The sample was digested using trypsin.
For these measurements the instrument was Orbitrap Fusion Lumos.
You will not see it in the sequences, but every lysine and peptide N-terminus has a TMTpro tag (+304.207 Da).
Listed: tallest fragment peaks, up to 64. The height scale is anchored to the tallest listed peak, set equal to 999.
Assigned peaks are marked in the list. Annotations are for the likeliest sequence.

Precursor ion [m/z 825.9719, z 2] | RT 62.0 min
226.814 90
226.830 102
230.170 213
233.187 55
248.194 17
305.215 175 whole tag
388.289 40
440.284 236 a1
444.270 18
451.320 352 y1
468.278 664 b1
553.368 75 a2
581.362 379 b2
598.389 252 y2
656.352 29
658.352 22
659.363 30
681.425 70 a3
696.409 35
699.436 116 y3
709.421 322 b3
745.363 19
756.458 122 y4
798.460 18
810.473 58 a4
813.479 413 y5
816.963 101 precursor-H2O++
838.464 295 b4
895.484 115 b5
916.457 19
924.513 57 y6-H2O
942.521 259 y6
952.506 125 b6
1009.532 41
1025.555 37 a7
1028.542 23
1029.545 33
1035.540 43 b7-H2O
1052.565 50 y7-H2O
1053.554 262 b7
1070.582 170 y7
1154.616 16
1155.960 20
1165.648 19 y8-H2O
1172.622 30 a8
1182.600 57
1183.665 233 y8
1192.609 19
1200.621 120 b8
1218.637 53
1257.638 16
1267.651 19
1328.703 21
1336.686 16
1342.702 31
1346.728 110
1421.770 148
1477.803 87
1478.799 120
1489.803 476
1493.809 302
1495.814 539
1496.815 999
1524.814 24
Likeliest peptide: YLQEGGTFK
Confidence: firm, 99%
PTMs: only the fixed ones
Error: +1.1 ppm
Measured neutral mass: 1649.929 Da
Order taken from the database: none